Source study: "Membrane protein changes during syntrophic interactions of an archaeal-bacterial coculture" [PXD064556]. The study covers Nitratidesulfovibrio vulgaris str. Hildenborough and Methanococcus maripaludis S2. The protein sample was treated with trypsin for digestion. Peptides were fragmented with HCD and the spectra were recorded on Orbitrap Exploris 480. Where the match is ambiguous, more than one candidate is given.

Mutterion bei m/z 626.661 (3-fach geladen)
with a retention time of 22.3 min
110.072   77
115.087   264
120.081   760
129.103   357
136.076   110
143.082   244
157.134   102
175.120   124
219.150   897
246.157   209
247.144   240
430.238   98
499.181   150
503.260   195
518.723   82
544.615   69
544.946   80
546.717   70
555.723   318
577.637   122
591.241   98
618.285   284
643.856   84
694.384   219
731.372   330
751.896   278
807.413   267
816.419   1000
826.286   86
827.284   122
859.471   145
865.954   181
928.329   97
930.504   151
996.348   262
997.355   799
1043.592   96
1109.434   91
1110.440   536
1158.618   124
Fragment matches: 120.081: imm F, 175.120: y1, 219.150: a2, 246.157: y2, 247.144: b2, 430.238: y7(2+), 503.260: y4, 544.615: y14(3+), 544.946: y14(3+) iso1, 577.637: y15(3+), 618.285: y5, 643.856: y11(2+), 694.384: y12(2+), 731.372: y6, 751.896: y13(2+), 807.413: y14-H2O(2+), 816.419: y14(2+), 859.471: y7, 865.954: y15(2+), 930.504: y8, 1043.592: y9, 1158.618: y10
Putative peptide: FVEDTKDLAKLDQEAR (99%)
Modified residues: none
Chemical formula: C81H132N22O29
Explained intensity: 61%
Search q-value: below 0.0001
Neutral mass: 1876.961 Da
Order taken from the database: Q13-E14